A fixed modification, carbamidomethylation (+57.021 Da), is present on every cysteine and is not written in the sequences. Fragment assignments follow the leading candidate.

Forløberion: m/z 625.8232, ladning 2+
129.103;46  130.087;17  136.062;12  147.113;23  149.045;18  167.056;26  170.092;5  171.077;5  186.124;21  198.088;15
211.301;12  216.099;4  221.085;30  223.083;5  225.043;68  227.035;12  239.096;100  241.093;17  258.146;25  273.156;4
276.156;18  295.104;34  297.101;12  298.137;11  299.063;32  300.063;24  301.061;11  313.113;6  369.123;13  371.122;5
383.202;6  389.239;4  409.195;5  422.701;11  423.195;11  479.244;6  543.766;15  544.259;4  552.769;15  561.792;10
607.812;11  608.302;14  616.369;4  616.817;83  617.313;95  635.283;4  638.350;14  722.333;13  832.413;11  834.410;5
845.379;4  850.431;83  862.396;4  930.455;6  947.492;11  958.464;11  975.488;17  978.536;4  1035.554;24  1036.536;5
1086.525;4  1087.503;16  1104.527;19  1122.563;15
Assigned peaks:
y1-H2O	129.103
y1-NH3	130.087
y1	147.113
GK internal	186.124
b2-H2O	198.088
b2	216.099
y2-H2O	258.146
SGK internal	273.156
y2	276.156
b4-H2O	383.202
y3	389.239
b8-H2O²⁺	422.701
b8-NH3²⁺	423.195
b9-H2O²⁺	479.244
b10-H2O²⁺	543.766
b10-NH3²⁺	544.259
b10²⁺	552.769
y10²⁺	561.792
y5	616.369
p-H2O²⁺	616.817
p-NH3²⁺	617.313
b6	635.283
y7-H2O	832.413
a8	834.410
b8-NH3	845.379
y7	850.431
b8	862.396
a9	947.492
b9-NH3	958.464
b9	975.488
y8	978.536
y9	1035.554
b10-H2O	1086.525
b10-NH3	1087.503
b10	1104.527
y10	1122.563
Likeliest peptide: QSGKPDNIIEK and a sodium ion in place of a proton (+21.982 Da), position not fixed by the fragments, good
From protein: Elongation factor Ts (tsf, Q57CX8); Residues: 221-231; Neutral mass: 1249.632 Da

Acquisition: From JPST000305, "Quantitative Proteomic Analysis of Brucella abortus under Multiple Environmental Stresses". In terms of species, the sample is from Brucella abortus. Digest: trypsin. Instrument used: Q Exactive.